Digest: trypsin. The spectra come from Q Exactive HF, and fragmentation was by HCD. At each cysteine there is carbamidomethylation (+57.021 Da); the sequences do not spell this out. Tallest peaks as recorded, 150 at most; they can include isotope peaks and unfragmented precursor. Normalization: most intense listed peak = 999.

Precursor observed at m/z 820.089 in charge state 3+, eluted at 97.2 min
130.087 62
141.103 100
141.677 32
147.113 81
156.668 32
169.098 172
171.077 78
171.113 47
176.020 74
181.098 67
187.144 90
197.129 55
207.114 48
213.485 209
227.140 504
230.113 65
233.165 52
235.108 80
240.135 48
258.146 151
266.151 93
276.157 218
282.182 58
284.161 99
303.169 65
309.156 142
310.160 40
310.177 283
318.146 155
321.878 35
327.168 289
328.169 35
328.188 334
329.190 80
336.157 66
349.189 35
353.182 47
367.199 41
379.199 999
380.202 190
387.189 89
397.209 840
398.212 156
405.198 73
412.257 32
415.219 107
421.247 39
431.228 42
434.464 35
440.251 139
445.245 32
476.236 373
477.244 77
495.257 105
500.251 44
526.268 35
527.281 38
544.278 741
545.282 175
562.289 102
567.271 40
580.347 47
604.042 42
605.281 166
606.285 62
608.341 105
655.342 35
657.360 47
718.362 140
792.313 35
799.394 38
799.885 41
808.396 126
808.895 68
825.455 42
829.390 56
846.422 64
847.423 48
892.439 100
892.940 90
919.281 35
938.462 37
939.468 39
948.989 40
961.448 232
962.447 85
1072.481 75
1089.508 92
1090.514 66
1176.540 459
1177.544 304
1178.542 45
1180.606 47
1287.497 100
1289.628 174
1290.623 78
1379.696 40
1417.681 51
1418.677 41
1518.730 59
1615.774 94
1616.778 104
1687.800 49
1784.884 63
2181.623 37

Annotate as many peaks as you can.
y(1)-NH3: 130.09
internal-PA-CO: 141.10
y(1): 147.11
internal-PA: 169.10
internal-SF-CO: 207.11
b(2): 227.14
internal-TQ: 230.11
internal-SF: 235.11
y(2)-H2O: 258.15
internal-PAP: 266.15
y(2): 276.16
internal-LPA: 282.18
internal-PTQ-H2O: 309.16
internal-PTQ-H2O 13C: 310.16
b(3)-H2O: 310.18
internal-TSF-H2O: 318.15
internal-PTQ: 327.17
internal-PTQ 13C: 328.17
b(3): 328.19
b(3) 13C: 329.19
internal-TSF: 336.16
internal-PAPT: 367.20
y(3)-H2O: 387.19
b(4)-H2O: 397.21
b(4)-H2O 13C: 398.21
y(3): 405.20
b(4): 415.22
internal-PTQL: 440.25
internal-SFLP: 445.25
y(4): 476.24
y(4) 13C: 477.24
internal-PAPTQ: 495.26
internal-PTQLS: 527.28
b(5)-H2O: 544.28
b(5)-H2O 13C: 545.28
b(5): 562.29
y(5): 605.28
y(5) 13C: 606.29
internal-PAPTQL: 608.34
internal-PTQLSQ: 655.34
b(6)-H2O: 657.36
y(6): 718.36
y(14)-H2O++: 799.39
y(14)-NH3++: 799.89
y(14)++: 808.40
y(14)++ 13C: 808.90
b(8)-H2O: 825.46
y(7)-NH3: 829.39
y(7): 846.42
y(7) 13C: 847.42
y(16)++: 892.44
y(16)++ 13C: 892.94
y(17)++: 948.99
y(8): 961.45
y(8) 13C: 962.45
y(9)-NH3: 1072.48
y(9): 1089.51
y(9) 13C: 1090.51
y(10): 1176.54
y(10) 13C: 1177.54
y(10) 13C2: 1178.54
y(11): 1289.63
y(11) 13C: 1290.62
y(12): 1417.68
y(12) 13C: 1418.68
y(13): 1518.73
y(14): 1615.77
y(14) 13C: 1616.78

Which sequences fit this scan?
1) [Acetyl]-ALTSFLPAPTQLSQDQLEAEEK (firm, 99%)